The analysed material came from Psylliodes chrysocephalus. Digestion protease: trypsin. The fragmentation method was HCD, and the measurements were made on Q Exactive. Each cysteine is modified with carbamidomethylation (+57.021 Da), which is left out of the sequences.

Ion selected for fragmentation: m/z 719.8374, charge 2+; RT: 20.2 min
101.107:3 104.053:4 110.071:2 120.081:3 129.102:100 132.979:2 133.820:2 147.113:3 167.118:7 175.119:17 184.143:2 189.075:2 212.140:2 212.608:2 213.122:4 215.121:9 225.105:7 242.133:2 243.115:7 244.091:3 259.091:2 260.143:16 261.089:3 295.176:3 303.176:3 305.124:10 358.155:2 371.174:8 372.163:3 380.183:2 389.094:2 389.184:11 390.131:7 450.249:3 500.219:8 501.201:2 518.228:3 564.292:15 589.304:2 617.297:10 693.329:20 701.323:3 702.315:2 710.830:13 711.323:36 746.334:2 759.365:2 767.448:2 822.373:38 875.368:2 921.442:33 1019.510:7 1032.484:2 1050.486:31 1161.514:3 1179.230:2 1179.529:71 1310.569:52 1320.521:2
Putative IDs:
1. KMEEVEENFQR (prob. 99%)
Modified residues: none
Molecular formula: C60H95N17O22S
Mass error: +3.1 ppm
Intensity explained: 70%
Backbone bonds with an ion: 10 of 10
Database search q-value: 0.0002
From protein: Pyruvate carboxylase (PSYICH_LOCUS11609, A0A9P0CYZ9)
Position in protein: 203-213
Species: Psylliodes chrysocephalus
Measured neutral mass: 1437.660 Da
What each peak is: 175.12 [y1 +R], 303.18 [y2 +Q], 450.25 [y3 +F], 564.29 [y4 +N], 693.33 [y5 +E], 822.37 [y6 +E], 921.44 [y7 +V], 1050.49 [y8 +E], 1179.53 [y9 +E], 1310.57 [y10 +M], 260.14 [b2 +KM], 389.18 [b3 +E], 518.23 [b4 +E], 617.30 [b5 +V], 746.33 [b6 +E], 1032.48 [y8-18], 1161.51 [y9-18], 242.13 [b2-18], 243.12 [b2-17], 371.17 [b3-18], 372.16 [b3-17], 500.22 [b4-18], 501.20 [b4-17], 101.11 [a1], 589.30 [a5], 710.83 [precursor-18^2], 711.32 [precursor-17^2], 244.09 [int. EN], 259.09 [int. EE], 261.09 [int. ME], 390.13 [int. MEE], 104.05 [M immonium], 120.08 [F immonium]